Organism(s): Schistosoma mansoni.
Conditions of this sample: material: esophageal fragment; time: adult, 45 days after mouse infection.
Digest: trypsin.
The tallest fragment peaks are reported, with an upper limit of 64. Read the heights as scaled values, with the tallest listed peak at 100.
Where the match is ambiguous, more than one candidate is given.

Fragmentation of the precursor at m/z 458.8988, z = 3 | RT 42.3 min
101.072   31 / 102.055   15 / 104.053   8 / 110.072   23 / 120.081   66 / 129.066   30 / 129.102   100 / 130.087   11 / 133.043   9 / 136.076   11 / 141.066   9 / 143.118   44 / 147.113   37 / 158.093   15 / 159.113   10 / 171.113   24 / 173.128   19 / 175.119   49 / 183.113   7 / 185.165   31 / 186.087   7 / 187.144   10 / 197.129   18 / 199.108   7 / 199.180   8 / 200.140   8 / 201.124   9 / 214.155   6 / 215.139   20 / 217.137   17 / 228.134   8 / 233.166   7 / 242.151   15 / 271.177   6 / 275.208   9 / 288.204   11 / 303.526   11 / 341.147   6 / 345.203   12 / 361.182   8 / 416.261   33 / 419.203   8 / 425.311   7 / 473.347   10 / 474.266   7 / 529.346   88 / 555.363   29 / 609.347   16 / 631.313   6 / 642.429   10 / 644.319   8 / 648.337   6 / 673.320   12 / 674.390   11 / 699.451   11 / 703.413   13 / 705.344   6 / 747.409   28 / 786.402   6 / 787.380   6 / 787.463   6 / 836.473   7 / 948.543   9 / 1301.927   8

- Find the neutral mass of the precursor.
  By the relation M = (m/z − 1.00728) × 3, M is 1373.675 Da.

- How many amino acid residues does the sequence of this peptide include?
  Number of residues: 12.

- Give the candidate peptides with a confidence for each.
  ANC[+57.0215]ENSGILQLR
Match probability: 0.99

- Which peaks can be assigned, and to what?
  101.07 imm(Q)
102.06 imm(E)
133.04 imm(C(cam))
158.09 a2
175.12 y1
186.09 b2
271.18 y2-NH3
288.20 y2
416.26 y3
529.35 y4
642.43 y5
699.45 y6

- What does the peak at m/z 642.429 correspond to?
  Assignment for m/z 642.429: y5, i.e. the last 5 residues (ILQLR), charge 1+.

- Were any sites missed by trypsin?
  No missed cleavages.

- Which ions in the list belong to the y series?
  y1, y2, y3, y4, y5 and y6.